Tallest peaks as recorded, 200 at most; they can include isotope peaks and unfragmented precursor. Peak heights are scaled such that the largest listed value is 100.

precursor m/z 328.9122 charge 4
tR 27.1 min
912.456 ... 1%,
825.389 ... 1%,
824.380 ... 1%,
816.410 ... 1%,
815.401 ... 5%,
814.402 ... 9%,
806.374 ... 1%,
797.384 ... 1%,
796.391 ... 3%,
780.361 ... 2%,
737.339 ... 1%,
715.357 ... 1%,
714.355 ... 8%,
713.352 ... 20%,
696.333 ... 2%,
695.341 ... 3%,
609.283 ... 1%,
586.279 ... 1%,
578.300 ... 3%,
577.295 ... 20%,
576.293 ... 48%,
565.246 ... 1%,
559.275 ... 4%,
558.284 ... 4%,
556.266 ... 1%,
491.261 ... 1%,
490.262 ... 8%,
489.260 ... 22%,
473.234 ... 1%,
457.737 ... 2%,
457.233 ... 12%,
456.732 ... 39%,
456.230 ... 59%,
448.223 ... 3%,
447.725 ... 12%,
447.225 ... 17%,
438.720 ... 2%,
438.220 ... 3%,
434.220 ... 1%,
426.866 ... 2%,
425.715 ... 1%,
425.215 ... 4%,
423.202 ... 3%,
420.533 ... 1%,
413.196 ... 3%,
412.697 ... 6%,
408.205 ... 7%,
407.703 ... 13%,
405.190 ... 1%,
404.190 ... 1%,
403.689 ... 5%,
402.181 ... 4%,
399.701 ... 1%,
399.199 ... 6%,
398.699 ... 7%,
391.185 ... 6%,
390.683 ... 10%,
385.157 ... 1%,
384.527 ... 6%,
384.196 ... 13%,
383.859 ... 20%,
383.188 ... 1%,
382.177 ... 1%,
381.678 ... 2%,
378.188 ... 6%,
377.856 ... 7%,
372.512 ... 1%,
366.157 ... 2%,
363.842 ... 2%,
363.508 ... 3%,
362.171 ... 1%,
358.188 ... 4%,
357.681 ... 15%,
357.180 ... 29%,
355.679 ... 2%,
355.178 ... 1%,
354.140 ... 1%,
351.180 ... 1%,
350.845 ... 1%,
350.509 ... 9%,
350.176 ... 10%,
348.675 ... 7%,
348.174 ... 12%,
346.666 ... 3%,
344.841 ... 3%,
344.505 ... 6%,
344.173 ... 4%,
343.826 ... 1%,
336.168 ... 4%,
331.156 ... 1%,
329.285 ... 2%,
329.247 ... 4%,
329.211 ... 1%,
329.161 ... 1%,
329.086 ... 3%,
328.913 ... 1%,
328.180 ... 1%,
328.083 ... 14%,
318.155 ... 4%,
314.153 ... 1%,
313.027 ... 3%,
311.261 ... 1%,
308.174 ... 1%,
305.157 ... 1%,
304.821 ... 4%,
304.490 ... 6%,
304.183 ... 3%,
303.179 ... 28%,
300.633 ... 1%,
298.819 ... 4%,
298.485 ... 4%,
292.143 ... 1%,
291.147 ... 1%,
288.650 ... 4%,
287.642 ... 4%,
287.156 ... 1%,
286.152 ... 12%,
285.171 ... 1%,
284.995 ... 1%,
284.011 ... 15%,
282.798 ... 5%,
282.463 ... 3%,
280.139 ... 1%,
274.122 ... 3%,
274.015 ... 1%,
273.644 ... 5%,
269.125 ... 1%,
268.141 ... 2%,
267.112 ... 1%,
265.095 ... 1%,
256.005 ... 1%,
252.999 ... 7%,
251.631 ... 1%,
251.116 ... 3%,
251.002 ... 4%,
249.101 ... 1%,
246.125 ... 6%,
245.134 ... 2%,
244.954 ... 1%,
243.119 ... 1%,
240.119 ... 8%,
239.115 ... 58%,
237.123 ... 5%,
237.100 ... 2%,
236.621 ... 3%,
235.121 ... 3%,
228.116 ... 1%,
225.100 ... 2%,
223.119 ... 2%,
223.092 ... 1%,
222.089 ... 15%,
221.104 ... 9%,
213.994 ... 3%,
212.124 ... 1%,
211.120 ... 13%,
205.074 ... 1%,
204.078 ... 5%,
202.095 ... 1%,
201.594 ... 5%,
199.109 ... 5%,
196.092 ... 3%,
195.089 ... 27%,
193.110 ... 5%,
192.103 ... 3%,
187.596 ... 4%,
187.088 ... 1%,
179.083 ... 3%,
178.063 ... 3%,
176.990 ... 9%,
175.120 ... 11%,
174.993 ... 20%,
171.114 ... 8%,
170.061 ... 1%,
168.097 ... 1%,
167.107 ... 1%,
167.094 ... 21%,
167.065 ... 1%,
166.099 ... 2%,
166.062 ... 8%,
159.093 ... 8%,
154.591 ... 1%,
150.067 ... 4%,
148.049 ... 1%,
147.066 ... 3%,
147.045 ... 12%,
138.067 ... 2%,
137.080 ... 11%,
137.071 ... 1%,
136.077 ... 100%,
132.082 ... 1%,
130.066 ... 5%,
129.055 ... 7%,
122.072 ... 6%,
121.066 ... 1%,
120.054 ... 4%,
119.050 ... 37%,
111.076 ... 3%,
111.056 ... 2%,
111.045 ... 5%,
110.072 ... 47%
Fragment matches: 175.120 (y1) | 303.179 (y2) | 489.260 (y3) | 245.134 (y3++) | 576.293 (y4) | 288.650 (y4++) | 713.352 (y5) | 357.180 (y5++) | 814.402 (y6) | 407.703 (y6++) | 456.230 (y7++) | 304.490 (y7+++) | 350.176 (y8+++) | 383.859 (y9+++) | 402.181 (b3) | 201.594 (b3++) | 737.339 (b6) | 824.380 (b7) | 285.171 (y2-H2O) | 286.152 (y2-NH3) | 236.621 (y3-NH3++) | 558.284 (y4-H2O) | 280.139 (y4-NH3++) | 695.341 (y5-H2O) | 348.174 (y5-H2O++) | 796.391 (y6-H2O) | 398.699 (y6-H2O++) | 447.225 (y7-H2O++) | 403.689 (b7-H2O++) | 237.123 (a2) | 328.913 (p++++) | 171.114 (internal PT-CO) | 199.109 (internal PT) | 211.120 (internal TH-CO) | 221.104 (internal TH-H2O) | 225.100 (internal HS) | 235.121 (internal HP) | 239.115 (internal TH) | 246.125 (internal SW-CO) | 274.122 (internal SW) | 318.155 (internal THP-H2O) | 336.168 (internal THP) | 423.202 (internal PTHS) | 609.283 (internal PTHSW) | 110.072 (imm(H)) | 136.077 (imm(Y)) | 159.093 (imm(W)) | 111.076 (imm(H) isotope) | 137.080 (imm(Y) isotope) | 202.095 (b3++ isotope) | 212.124 (internal TH-CO isotope) | 240.119 (internal TH isotope) | 287.156 (y2-NH3 isotope) | 304.183 (y2 isotope) | 304.821 (y7+++ isotope) | 305.157 (y7+++ 2nd isotope) | 329.161 (p++++ isotope) | 348.675 (y5-H2O++ isotope) | 350.509 (y8+++ isotope) | 350.845 (y8+++ 2nd isotope) | 351.180 (y8+++ 3rd isotope) | 357.681 (y5++ isotope) | 384.196 (y9+++ isotope) | 384.527 (y9+++ 2nd isotope) | 399.199 (y6-H2O++ isotope) | 399.701 (y6-H2O++ 2nd isotope) | 404.190 (b7-H2O++ isotope) | 408.205 (y6++ isotope) | 447.725 (y7-H2O++ isotope) | 448.223 (y7-H2O++ 2nd isotope) | 456.732 (y7++ isotope) | 457.233 (y7++ 2nd isotope) | 457.737 (y7++ 3rd isotope) | 490.262 (y3 isotope) | 491.261 (y3 2nd isotope) | 577.295 (y4 isotope) | 578.300 (y4 2nd isotope) | 714.355 (y5 isotope) | 715.357 (y5 2nd isotope) | 815.401 (y6 isotope) | 816.410 (y6 2nd isotope)
Leading candidate: YTHPTHSWQR
Match probability: 0.99
Molecular formula: C59H81N19O16
Theoretical neutral mass: 1311.6109 Da
Precursor error: +6.7 ppm
Intensity explained: 66%
Backbone bonds with an ion: 9 of 9
From protein: Sialidase-2 (NEU2, Q9Y3R4)
Species: Homo sapiens
Measured neutral mass: 1311.620 Da

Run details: The specimen is from Homo sapiens. Spectra were acquired by HCD fragmentation.